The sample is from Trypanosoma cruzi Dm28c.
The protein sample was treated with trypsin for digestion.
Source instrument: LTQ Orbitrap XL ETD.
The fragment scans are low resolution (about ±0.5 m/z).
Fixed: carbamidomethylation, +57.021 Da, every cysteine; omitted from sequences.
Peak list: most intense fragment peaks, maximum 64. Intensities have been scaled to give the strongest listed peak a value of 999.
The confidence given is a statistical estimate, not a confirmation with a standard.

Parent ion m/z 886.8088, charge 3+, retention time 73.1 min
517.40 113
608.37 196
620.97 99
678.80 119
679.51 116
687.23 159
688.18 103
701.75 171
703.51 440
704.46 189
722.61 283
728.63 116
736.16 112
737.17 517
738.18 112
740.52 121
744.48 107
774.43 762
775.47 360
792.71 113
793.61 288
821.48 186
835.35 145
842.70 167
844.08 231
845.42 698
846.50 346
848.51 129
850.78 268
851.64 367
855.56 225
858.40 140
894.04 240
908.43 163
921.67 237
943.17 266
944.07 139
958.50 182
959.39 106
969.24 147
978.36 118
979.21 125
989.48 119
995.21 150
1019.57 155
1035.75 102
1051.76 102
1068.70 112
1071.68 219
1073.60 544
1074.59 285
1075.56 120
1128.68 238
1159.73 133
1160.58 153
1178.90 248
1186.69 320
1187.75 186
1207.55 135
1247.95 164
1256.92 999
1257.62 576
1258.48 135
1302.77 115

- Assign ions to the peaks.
  b26²⁺: 1256.92
y8: 774.43
y9: 845.42
y13: 1257.62
y11: 1073.60
b15²⁺: 737.17
y7: 703.51
y9 isotope: 846.50
y12: 1186.69
b16²⁺: 793.61
y11 isotope: 1074.59
b19²⁺: 943.17
b24²⁺: 1178.90
b22²⁺: 1071.68
y7 isotope: 704.46
y12 isotope: 1187.75
y10: 958.50
y21²⁺: 1019.57
y13 isotope: 1258.48
b10: 989.48
y5: 517.40
y10 isotope: 959.39

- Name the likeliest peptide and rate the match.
  VVDVAHPGDVGLNQAIDLAADALTGVK - confident, 99%

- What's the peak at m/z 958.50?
  m/z 958.50 is labelled y10, which refers to the last 10 residues (LAADALTGVK), charge 1+.